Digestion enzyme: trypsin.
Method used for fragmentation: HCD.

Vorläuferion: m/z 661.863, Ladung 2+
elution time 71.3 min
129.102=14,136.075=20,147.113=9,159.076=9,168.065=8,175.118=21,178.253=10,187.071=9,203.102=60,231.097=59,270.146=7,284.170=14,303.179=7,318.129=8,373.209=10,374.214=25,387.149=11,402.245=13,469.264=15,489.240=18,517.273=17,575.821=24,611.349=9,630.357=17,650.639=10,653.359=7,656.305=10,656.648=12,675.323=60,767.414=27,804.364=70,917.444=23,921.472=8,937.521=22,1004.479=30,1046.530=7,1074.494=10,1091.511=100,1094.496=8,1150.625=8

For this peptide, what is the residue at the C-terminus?
R, that is, arginine.

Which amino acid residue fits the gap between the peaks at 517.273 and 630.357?
Observed 113.084, residue mass 113.084, matched to leucine or isoleucine (L/I).

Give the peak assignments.
767.414 [y6] | 575.821 [y11++] | 937.521 [y8] | 175.118 [y1] | 517.273 [y4] | 630.357 [y5] | 469.264 [y8++] | 402.245 [y3] | 1150.625 [y11] | 921.472 [b10] | 653.359 [precursor-NH3++]

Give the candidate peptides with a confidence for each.
TAGGVGLHIN[+0.9840]NIR, secure, 99%

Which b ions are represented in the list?
b10.

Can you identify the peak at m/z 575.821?
That peak, m/z 575.821, is y11++: the last 11 residues (GGVGLHINNIR), charge 2+.